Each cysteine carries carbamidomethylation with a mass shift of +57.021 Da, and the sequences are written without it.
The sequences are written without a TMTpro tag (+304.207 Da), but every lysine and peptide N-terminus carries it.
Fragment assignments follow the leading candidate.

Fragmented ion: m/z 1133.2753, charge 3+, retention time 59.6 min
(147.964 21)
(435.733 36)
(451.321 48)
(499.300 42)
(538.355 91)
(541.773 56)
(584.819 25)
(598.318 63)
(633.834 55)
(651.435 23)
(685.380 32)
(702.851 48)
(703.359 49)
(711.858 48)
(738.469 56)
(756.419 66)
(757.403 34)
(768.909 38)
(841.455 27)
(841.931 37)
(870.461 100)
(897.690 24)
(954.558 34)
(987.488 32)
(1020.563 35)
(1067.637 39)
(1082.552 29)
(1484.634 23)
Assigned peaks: 435.733 = b5²⁺, 451.321 = y1, 499.300 = b2, 538.355 = y2, 541.773 = b7²⁺, 598.318 = b8²⁺, 633.834 = b9²⁺, 651.435 = y3, 685.380 = b3, 711.858 = b11-H2O²⁺, 738.469 = y4, 756.419 = b4, 768.909 = b12-NH3²⁺, 841.455 = b13²⁺, 870.461 = b5, 954.558 = y6, 987.488 = b15²⁺, 1067.637 = y7, 1082.552 = b7
Potential peptides:
- GHWANPDLASSLQYEMLLLTDSISK, probability 99%
Calculated mass: 3396.7885 Da | Error: +4.6 ppm | Explained intensity: 76% | Bond coverage: 15 of 24 | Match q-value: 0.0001 | Protein: E3 ubiquitin-protein ligase UBR4 (Ubr4, A2AN08) | Organism: Mus musculus | Residues whose order the peaks leave open: G1-H2, P6-D7, S10-Q13, Y14-E15, M16-L18, T20-D21

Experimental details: Source organism: Mus musculus. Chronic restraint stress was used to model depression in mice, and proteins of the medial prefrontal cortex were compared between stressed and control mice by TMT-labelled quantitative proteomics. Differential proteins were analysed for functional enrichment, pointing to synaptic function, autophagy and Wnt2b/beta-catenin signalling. Sample details: material: medial prefrontal cortex. Proteins were subjected to digestion with trypsin. Instrument: Orbitrap Fusion Lumos.